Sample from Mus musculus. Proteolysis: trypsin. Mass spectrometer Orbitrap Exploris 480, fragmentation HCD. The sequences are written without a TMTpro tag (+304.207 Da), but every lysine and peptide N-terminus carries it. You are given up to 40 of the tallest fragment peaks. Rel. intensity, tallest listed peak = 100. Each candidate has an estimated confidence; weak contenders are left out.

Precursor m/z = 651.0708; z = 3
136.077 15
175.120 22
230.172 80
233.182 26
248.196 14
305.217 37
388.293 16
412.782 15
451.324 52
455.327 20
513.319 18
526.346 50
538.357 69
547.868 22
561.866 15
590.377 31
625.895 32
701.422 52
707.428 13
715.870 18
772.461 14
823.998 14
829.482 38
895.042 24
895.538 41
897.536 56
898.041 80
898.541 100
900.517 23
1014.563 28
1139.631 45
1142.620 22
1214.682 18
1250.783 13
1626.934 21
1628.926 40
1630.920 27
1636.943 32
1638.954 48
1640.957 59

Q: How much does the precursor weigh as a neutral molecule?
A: Evaluating 3 × (m/z − 1.00728) gives 1950.191 Da.

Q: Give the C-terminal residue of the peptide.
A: Lysine (K)

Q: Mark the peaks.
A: y2+ at 538.357 | y1+ at 451.324 | y3+ at 701.422 | b4++ at 526.346 | y5+ at 829.482 | cleaved tag at 305.217 | b7++ at 625.895 | b6++ at 590.377 | y7+ at 1014.563 | y6+ at 900.517 | y9+ at 1214.682 | b5++ at 561.866 | b2++ at 412.782 | imm(Y) at 136.077 | y4+ at 772.461 | b8++ at 707.428 | b7+ at 1250.783

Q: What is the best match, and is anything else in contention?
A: {"KSLNAGAYSK": "99%"}

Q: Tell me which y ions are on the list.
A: y1, y2, y3, y4, y5, y6, y7 and y9.